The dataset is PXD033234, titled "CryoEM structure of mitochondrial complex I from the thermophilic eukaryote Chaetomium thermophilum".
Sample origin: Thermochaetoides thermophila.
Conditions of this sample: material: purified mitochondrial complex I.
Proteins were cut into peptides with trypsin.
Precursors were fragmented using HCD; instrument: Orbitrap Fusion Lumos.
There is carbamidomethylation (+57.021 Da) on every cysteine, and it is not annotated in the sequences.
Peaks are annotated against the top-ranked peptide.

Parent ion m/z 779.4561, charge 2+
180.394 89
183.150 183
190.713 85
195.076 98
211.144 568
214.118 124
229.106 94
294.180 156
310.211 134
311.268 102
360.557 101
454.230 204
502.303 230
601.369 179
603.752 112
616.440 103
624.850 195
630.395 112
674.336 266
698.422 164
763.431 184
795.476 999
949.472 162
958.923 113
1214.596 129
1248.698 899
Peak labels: y2 (294.18); y5 (601.37); y6 (698.42); y7 (795.48); y11 (1248.70); y11^2+ (624.85); b2 (211.14); b3 (310.21); b7 (763.43); a2 (183.15); int(PNLE) (454.23); int(PPPPL) (502.30); int(PPPPLK) (630.40)
First choice: LPVPNLEPPPPLKF (0.90)
Mods: none
Calculated mass: 1556.8967 Da
Mass error: +0.6 ppm
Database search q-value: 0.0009
Specificity: one end was not made by the enzyme